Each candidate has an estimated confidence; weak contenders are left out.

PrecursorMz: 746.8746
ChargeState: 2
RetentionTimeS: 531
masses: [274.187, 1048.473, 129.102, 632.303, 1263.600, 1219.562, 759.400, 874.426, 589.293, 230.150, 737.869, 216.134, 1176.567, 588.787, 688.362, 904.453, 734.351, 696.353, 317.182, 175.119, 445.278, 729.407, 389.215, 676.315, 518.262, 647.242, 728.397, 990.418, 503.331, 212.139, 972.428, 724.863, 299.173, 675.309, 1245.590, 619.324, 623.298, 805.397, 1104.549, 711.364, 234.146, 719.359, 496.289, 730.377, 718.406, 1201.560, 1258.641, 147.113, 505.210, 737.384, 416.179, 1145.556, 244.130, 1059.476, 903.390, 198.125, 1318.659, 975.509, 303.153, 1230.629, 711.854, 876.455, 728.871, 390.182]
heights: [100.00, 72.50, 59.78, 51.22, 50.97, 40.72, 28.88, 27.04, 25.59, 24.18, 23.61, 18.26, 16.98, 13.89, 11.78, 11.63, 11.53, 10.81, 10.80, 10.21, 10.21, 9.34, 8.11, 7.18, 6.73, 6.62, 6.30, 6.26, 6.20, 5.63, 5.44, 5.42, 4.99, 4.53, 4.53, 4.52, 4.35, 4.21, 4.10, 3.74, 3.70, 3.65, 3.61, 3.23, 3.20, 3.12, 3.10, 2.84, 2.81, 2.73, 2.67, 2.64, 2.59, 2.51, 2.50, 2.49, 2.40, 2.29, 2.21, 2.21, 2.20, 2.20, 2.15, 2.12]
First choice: TKSKC[+71.0371]DAVAEDVR (90%)
Modified residues: propionamide on C5; Molecular formula: C60H105N19O23S; Matched intensity: 77%; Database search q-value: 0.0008; From protein: Saccharopine dehydrogenase (Amuc_0148, B2ULU8); Residues: 36-48; Taxon: Akkermansia muciniphila; Precursor neutral mass: 1491.735 Da; Residues the ladder does not order: none
Annotation: 175.119 [y1] | 198.125 [internal KS-18] | 212.139 [b2-18] | 216.134 [internal KS] | 230.150 [b2] | 274.187 [y2] | 299.173 [b3-18] | 317.182 [b3] | 389.215 [y3] | 390.182 [internal SKC[+71.0371]] | 445.278 [b4] | 505.210 [internal SKC[+71.0371]D] | 518.262 [y4] | 588.787 [y10^2+] | 589.293 [y5] | 619.324 [b5] | 623.298 [y11-18^2+] | 632.303 [y11^2+] | 688.362 [y6] | 696.353 [y12^2+] | 734.351 [b6] | 737.869 [p-18^2+] | 759.400 [y7] | 874.426 [y8] | 876.455 [a8] | 904.453 [b8] | 1048.473 [y9] | 1176.567 [y10] | 1201.560 [b11-18] | 1219.562 [b11] | 1245.590 [y11-18] | 1263.600 [y11]

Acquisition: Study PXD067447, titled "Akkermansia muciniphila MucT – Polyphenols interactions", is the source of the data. Source organism: Akkermansia muciniphila ATCC BAA-835. Sample details: strain: MucT (ATCC BAA-835); material: cells; medium: basal medium; treatment: vehicle control; time: 21 h. Proteins were cut into peptides with trypsin. The fragmentation method was HCD, and the measurements were made on Orbitrap Exploris 480.